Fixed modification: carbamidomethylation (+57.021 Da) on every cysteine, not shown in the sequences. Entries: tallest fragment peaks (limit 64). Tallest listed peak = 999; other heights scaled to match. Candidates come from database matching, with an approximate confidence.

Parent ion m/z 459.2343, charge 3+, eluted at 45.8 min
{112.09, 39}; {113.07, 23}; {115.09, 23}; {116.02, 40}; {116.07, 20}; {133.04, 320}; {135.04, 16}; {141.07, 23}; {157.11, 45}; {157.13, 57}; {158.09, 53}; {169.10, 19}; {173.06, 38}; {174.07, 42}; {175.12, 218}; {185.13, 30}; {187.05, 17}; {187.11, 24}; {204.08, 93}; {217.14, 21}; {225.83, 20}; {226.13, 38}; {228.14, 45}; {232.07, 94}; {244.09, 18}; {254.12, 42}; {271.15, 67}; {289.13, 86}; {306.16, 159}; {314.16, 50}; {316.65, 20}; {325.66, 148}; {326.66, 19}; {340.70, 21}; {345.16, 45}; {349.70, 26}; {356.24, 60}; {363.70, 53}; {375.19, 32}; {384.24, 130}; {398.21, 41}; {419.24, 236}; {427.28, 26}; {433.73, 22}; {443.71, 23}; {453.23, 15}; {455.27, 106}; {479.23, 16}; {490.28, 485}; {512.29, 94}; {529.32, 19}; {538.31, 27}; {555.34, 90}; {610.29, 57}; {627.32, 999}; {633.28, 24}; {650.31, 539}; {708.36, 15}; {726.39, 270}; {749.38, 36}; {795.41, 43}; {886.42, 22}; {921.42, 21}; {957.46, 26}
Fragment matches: y1 +R = 175.12, y2 +M = 306.16, y3 +I = 419.24, y4 +A = 490.28, y5 +C = 650.31, y5++ = 325.66, y6 +V = 749.38, y6++ = 375.19, y8 +GD = 921.42, y11++ +NLA = 610.29, b2 +RN = 271.15, b3 +L = 384.24, b4 +A = 455.27, b4++ = 228.14, b5 +G = 512.29, b6 +D = 627.32, b6++ = 314.16, b7 +V = 726.39, b7++ = 363.70, b8 +C = 886.42, b8++ = 443.71, b9 +A = 957.46, b9++ = 479.23, y1-H2O = 157.11, y1-NH3 = 158.09, y2-NH3 = 289.13, y5-NH3 = 633.28, b2-NH3 = 254.12, a3 = 356.24, a4 = 427.28, p-H2O+++ = 453.23, internal LA-CO = 157.13, internal GD = 173.06, internal LA = 185.13, internal CA-CO = 204.08, internal CA = 232.07, internal AGD = 244.09, internal CAI = 345.16, R-NH3 immonium = 112.09, C(cam) immonium = 133.04
Rank 1: RNLAGDVCAIMR (confidence 99%)
Modifications: only the fixed ones
Molecular formula: C55H98N20O17S2
Theoretical neutral mass: 1374.6860 Da
Mass error: -3.6 ppm
Bonds covered: 11 of 11
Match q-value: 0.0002
Protein: SWI/SNF complex subunit SMARCC2 (SMARCC2, Q8TAQ2)
Location: 488-499
Neutral mass: 1374.681 Da
Residues the ladder does not order: none

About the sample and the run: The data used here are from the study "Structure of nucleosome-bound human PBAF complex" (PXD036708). Species of origin: Homo sapiens. Conditions of this sample: strain: Expi293F; material: purified recombinant PBAF complex bound to acetylated nucleosome; treatment: DSS cross-linking with ADP-BeF3. Proteins were proteolysed with trypsin. Acquisition: HCD on Q Exactive.